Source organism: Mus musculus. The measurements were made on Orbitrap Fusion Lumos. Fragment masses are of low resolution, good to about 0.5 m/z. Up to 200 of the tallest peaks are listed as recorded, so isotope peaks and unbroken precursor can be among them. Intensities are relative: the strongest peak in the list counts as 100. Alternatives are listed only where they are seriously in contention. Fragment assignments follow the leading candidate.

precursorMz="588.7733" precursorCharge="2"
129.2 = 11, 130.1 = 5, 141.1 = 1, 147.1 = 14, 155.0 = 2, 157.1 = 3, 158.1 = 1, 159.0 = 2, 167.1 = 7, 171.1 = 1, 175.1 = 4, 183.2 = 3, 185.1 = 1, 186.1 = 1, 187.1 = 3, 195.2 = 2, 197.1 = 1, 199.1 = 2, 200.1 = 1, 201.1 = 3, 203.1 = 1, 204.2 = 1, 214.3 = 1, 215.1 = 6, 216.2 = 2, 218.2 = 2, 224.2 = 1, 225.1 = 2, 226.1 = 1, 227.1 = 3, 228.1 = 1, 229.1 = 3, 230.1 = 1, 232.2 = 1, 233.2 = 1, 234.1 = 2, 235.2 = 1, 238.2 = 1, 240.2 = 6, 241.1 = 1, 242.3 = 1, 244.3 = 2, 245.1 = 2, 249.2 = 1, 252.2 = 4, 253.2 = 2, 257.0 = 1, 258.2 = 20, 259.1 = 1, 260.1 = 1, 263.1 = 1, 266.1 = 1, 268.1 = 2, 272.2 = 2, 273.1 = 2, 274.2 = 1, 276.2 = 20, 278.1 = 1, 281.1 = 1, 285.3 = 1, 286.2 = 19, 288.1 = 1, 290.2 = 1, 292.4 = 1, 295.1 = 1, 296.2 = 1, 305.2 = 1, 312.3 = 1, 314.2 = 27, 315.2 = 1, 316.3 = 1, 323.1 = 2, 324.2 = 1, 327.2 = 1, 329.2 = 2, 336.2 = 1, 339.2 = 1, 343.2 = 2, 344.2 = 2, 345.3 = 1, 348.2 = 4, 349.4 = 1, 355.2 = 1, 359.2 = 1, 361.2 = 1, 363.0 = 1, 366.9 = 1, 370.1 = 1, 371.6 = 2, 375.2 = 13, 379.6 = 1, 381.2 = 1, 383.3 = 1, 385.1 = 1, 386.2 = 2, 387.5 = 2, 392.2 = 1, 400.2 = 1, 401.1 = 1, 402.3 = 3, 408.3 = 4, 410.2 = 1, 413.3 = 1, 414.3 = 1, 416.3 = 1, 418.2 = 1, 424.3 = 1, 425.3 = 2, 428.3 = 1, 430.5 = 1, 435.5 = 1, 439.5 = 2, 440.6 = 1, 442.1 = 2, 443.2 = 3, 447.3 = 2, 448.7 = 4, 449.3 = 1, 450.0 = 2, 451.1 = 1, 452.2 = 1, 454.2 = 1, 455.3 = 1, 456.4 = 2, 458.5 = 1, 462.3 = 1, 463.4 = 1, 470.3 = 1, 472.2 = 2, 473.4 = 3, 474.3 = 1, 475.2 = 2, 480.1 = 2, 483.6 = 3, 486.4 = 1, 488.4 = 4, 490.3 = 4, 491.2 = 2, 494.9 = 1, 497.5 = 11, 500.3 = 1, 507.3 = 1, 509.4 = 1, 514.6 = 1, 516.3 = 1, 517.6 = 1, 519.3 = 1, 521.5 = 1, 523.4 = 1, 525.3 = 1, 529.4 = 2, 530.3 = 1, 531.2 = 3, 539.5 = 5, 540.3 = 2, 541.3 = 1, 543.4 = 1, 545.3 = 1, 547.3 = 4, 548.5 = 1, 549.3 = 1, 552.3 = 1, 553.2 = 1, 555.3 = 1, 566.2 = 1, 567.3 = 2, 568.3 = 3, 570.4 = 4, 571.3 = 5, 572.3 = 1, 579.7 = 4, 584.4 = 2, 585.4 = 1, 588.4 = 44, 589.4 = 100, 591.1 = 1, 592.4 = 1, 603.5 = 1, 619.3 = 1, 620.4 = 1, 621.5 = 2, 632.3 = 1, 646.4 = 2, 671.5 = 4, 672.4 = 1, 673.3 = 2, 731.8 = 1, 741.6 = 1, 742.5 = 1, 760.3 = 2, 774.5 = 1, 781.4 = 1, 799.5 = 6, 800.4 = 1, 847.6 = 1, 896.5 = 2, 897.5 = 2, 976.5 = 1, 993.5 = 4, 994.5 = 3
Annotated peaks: 147.1 y1, 129.2 y1-H2O, 799.5 y8, 448.7 y9++, 579.7 precursor-H2O++, 408.3 b5-H3PO4, 671.5 y6, 348.2 y3, 183.2 b2-H3PO4, 896.5 y9, 567.3 y5-NH3, 234.1 y2, 447.3 y4, 897.5 y9 isotope, 800.4 y8 isotope, 281.1 b2, 672.4 y6 isotope, 632.3 b7-H3PO4, 263.1 b2-H2O
Best match: IS[Phospho]PGASHVNSK
P(correct): 99%
Formula: C46H78N15O19P; Precursor error: -1.3 ppm; Share of listed intensity explained: 11%; Bonds covered: 7 of 10; Protein: Opioid growth factor receptor-like protein 1 (Ogfrl1, Q8VE52); Protein positions: 352-362; Organism: Mus musculus; Order not fixed by the main ion series: I1-S2, G4-A5, S6-H7